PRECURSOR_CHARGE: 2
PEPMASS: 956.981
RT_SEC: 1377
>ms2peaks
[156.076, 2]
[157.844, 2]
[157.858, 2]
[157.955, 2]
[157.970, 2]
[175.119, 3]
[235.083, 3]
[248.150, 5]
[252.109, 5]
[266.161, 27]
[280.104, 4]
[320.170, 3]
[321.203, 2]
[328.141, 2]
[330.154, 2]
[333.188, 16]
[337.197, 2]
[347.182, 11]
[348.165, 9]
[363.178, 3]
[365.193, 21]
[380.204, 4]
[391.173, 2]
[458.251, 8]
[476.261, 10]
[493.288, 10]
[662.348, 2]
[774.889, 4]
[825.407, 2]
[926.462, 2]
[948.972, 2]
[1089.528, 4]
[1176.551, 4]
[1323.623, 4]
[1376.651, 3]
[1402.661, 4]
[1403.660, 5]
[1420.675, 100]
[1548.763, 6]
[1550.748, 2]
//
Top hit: LNHKPFSYTYTIDSAR
Certainty: firm
Formula: C87H129N23O26
Monoisotopic mass: 1911.9479 Da
Intensity explained: 84%
Source protein: Larval serum protein 1 alpha chain (Lsp1alpha, P11995)
Location: 592-607
Organism: Drosophila melanogaster
Fragment matches: y12 = 1420.675, internal HK = 266.161, b3 = 365.193, y3 = 333.188, b3-H2O = 347.182, b4 = 493.288, b4-NH3 = 476.261, b3-NH3 = 348.165, y13 = 1548.763, y12-NH3 = 1403.660, internal NH = 252.109, y10 = 1176.551, internal NHK = 380.204, y11 = 1323.623, y13 2+ = 774.889, y12-H2O = 1402.661, y9 = 1089.528, y1 = 175.119, y8 = 926.462, y7 = 825.407, a3 = 337.197, y6 = 662.348

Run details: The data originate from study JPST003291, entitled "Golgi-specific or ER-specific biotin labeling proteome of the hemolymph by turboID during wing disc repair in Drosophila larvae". Sample from Drosophila melanogaster. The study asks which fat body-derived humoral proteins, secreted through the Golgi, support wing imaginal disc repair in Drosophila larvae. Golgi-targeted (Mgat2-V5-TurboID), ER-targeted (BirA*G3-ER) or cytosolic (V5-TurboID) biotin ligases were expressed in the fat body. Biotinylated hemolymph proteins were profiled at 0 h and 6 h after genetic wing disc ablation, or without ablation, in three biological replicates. Experimental condition: material: larval hemolymph; genotype: fat body Mgat2-V5-TurboID (Golgi-targeted); treatment: wing disc ablation. Enzymatic digestion was performed using trypsin. MS/MS on Q Exactive, fragmentation by HCD.